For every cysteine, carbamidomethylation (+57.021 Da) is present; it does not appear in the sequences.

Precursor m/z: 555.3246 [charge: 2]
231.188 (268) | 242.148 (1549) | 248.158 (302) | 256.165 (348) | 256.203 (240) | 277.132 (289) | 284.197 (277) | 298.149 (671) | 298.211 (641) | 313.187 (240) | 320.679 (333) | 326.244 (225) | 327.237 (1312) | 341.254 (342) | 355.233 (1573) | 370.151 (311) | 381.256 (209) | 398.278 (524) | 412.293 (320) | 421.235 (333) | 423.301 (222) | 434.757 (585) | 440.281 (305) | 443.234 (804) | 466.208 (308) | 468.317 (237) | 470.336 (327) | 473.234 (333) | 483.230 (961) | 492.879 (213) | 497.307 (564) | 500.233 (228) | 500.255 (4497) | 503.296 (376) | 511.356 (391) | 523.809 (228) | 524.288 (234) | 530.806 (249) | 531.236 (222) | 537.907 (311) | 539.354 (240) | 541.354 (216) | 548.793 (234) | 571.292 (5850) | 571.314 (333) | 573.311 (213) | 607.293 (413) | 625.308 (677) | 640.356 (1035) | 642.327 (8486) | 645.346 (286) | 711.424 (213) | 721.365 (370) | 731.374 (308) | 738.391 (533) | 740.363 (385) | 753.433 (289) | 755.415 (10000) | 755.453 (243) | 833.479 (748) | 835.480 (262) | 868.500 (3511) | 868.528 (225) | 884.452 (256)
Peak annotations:
242.148 b3+
256.165 internal-LAA
284.197 internal-AVI
298.149 y3-NH3+
298.211 internal-ILA
313.187 internal-LAAG
326.244 internal-VIL
327.237 a4+
355.233 b4+
434.757 y9++
443.234 y4+
468.317 b5+
483.230 y5-NH3+
500.255 y5+
511.356 a6+
539.354 b6+
571.292 y6+
625.308 y7-NH3+
642.327 y7+
738.391 y8-NH3+
755.415 y8+
868.500 y9+
Peptide call: AAVILAAGQGT[Dehydrated]R [85%]; anything else [15%]
Mods: dehydration on T11; Elemental formula: C48H84N16O14; Calculated monoisotopic mass: 1108.6353 Da; Cleavages seen: 6 of 11; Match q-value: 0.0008; Species: Caulobacter vibrioides; Neutral mass: 1108.635 Da; Residues the ladder does not order: A1-V3, Q9-R12

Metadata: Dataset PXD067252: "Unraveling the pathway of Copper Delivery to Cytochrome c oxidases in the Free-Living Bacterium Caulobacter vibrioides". The origin of the sample is Caulobacter vibrioides NA1000. The sample: strain: NA1000; material: whole cells. The proteins were cleaved with trypsin. Analysis was carried out on timsTOF Pro.